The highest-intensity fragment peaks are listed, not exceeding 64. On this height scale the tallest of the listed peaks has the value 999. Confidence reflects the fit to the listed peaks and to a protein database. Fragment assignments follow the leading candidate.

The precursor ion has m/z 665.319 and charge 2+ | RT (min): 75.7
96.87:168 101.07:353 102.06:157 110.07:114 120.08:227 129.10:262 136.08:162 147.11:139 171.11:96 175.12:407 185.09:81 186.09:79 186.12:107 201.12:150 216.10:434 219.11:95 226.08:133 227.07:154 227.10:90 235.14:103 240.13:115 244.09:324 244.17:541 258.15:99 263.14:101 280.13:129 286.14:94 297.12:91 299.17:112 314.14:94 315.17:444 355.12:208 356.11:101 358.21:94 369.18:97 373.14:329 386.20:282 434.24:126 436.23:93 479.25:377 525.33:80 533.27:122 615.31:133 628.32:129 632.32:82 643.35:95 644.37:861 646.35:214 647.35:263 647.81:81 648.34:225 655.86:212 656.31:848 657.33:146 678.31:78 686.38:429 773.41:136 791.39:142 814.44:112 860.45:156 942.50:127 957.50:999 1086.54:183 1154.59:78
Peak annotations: {"y1": 175.12, "y4": 434.24, "y6": 644.37, "y7": 773.41, "y8": 860.45, "y9": 957.50, "y9²⁺": 479.25, "y10": 1086.54, "b2": 244.09, "b3": 373.14, "b2-H2O": 226.08, "b2-NH3": 227.07, "b3-H2O": 355.12, "b3-NH3": 356.11, "a1": 101.07, "a2": 216.10, "precursor-H2O²⁺": 656.31, "internal-PS": 185.09, "internal-LS": 201.12, "internal-EP": 227.10, "internal-EPS": 314.14, "E immonium": 102.06}
ID: QDEPSEPLSATR [high]
Modifications: none
Share of listed intensity explained: 50%
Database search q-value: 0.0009
Neutral mass: 1328.623 Da

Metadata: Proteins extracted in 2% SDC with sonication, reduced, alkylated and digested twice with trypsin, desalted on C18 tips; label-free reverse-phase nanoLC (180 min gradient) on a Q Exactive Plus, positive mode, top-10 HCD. Experimental condition: organism: Synechococcus; treatment: cyanophage infection. Cleaved with trypsin. Spectra were acquired by HCD fragmentation.